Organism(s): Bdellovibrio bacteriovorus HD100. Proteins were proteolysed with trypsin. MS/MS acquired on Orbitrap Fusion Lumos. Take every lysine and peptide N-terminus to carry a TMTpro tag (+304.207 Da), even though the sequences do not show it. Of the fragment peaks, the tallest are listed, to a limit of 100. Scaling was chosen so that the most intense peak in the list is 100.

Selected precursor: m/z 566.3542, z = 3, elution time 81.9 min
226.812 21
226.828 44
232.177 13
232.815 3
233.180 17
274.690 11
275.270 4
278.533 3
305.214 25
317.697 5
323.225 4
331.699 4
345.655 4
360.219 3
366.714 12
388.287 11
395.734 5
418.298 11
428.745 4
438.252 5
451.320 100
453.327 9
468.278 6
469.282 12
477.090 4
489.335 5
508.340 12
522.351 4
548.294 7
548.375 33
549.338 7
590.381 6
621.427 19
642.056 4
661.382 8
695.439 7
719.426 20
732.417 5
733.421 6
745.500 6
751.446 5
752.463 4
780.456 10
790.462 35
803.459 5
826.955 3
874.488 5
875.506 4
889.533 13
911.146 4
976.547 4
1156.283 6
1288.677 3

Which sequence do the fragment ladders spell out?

The neutral mass of the precursor (m/z 566.3542, 3+) is 1696.041 Da.

The y series goes from the C-terminus, and its starting value is water plus a proton (19.018):
y1 451.320: +432.302 = K(+304.21)
y2 548.375: +97.055 = P
y3 695.439: +147.064 = F
Gap between the last y ion and the whole peptide (MH+): 1001.61 = a gap, left open

b ions in order from the N-terminus, measured from a proton (1.007):
b1 418.298: +417.291 = L/I with the terminal +304.21
b2 489.335: +71.037 = A
b3 590.381: +101.046 = T
b4 719.426: +129.045 = E
b5 790.462: +71.036 = A
b6 889.533: +99.071 = V

Joining the ladders at b 889.533 and y 695.439: 113.08 = L/I

Match: IATEAVLFPK, calculated mass 1696.042 Da. Caveat: nothing in these steps tells L from I.

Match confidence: very strong, 99%
Fragment matches: {"y2^2+": 274.690, "whole tag": 305.214, "b1": 418.298, "y1": 451.320, "b2": 489.335, "y2": 548.375, "b3": 590.381, "y3": 695.439, "b4": 719.426, "b5": 790.462, "b6": 889.533}